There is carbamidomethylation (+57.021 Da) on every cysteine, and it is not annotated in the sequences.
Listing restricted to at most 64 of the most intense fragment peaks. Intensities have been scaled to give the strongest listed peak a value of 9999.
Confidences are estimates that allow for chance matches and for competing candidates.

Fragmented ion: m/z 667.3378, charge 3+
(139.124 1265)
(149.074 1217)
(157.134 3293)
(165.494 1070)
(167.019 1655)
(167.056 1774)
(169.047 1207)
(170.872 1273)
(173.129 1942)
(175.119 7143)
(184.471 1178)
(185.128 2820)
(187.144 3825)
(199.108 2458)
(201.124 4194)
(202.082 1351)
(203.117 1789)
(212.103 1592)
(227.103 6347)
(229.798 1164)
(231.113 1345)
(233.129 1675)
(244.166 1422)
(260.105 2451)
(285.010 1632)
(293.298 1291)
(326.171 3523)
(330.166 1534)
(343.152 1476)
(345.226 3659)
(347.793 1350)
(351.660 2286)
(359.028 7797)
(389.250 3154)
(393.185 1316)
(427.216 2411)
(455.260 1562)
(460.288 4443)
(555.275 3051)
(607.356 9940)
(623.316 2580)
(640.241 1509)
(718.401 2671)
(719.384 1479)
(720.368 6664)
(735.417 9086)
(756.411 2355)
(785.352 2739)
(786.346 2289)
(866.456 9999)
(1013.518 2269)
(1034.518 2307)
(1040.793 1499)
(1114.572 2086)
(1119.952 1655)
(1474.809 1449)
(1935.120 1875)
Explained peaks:
157.134 → a2
185.128 → b2
326.171 → int(PEV)
330.166 → int(EVT)
389.250 → y3
427.216 → int(PEVT)
460.288 → y4
555.275 → int(PEVTQ)
607.356 → y5
735.417 → y6
866.456 → y7
1013.518 → y8
1114.572 → y9
Possible sequences: {"LAPEVTQM[Oxidation]TFMQFASLR[Methyl]": "less likely, 30%", "none of these": "more likely than not, 70%"}

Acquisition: Proteolytic enzyme: trypsin. Setup: Q Exactive, HCD.